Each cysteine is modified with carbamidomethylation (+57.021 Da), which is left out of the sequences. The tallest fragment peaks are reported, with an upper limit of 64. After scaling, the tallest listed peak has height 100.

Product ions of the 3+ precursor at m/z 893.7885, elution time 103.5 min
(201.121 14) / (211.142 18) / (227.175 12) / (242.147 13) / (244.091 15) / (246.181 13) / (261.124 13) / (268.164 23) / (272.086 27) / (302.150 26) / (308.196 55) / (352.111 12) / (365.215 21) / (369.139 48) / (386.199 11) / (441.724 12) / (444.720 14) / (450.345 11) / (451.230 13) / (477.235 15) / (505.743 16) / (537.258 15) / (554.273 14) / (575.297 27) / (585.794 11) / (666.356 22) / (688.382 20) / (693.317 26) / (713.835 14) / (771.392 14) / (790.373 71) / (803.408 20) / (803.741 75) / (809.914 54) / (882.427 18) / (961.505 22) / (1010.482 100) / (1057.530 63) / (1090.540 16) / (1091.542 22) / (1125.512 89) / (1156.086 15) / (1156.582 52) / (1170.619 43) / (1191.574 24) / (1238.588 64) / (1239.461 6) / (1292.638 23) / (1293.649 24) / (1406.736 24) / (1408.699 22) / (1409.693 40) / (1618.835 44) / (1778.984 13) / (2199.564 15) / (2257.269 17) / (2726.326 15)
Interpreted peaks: 246.181 y2 | 386.199 b4 | 537.258 y9-NH3^2 | 575.297 y5 | 688.382 y6 | 961.505 y8 | 1090.540 y9 | 1191.574 y10 | 1292.638 y11 | 1293.649 y11 M+1
Possible peptides:
- SGLQNATSIASMILTTECIIVDDVK (confidence 0.90)
Mods: only the fixed ones
Error: -2.6 ppm
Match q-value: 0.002
From protein: Chaperonin GroEL, chloroplastic (groEL, A0T0H6)
Position in protein: 504-528
Species: Phaeodactylum tricornutum
Order not shown by the fragments: S1-Q4, N5-L14, C18-I19, V21-D23, V24-K25

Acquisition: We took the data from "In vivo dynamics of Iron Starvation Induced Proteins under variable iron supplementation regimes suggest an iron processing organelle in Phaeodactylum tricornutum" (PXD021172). Biological source: Phaeodactylum tricornutum. The sample: material: cells. Protein digestion was performed with trypsin. The peptides were measured on Q Exactive Plus.